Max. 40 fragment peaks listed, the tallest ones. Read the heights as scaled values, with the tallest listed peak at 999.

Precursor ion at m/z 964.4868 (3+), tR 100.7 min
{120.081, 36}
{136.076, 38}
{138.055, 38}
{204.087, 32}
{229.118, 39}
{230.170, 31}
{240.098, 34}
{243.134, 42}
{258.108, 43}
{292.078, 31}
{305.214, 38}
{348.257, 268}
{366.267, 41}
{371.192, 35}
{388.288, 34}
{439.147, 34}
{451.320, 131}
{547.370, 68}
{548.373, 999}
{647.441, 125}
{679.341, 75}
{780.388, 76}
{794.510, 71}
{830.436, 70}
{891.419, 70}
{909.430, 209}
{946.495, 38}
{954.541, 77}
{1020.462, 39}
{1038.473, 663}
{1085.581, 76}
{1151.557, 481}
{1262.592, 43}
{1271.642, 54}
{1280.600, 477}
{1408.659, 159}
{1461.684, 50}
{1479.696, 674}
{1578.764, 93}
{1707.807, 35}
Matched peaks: y1 (451.32), y2 (548.37), y3 (647.44), y4 (794.51), y5 (954.54), y6 (1085.58), b4 (679.34), b5 (780.39), b6 (909.43), b7 (1038.47), b8 (1151.56), b9 (1280.60), b10 (1408.66), b11 (1479.70), b12 (1578.76), b13 (1707.81), b6-18 (891.42), b7-18 (1020.46), b9-18 (1262.59), b11-18 (1461.68), a1 (348.26), VE internal (229.12), EQ-18 internal (240.10), EL internal (243.13), EQ internal (258.11), MC(+57.02) internal (292.08), LEQ internal (371.19), MC(+57.02)F internal (439.15), immonium F (120.08), whole tag (305.21)
Peptide call: (+304.21)-AGMDTEELEQAVEVMC(+57.02)FVPK(+304.21)
Conf.: very high
Not ruled out: n/a
Chemical formula: C113[13C]14H205N25[15N]4O40S3; Error: -0.9 ppm; Intensity explained: 92%; Backbone bonds with an ion: 16 of 19; Source protein: Rho guanine nucleotide exchange factor 25 (Arhgef25, Q6P720); Protein positions: 351-370; Taxon: Rattus norvegicus; Observed mass: 2890.439 Da

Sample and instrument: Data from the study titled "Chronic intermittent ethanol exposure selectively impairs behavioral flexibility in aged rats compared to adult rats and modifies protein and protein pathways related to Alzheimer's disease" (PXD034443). Taxonomy: Rattus norvegicus. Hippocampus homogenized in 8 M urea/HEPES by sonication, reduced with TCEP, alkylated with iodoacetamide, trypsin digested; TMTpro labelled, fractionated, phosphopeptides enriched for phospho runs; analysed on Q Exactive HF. Experimental condition: material: hippocampus; time: young adult (8 weeks old at start); tmt mix: ethanol gavage and water gavage rats; fraction: 21. Digestion of the proteins employed trypsin. The instrument in this experiment was Q Exactive HF.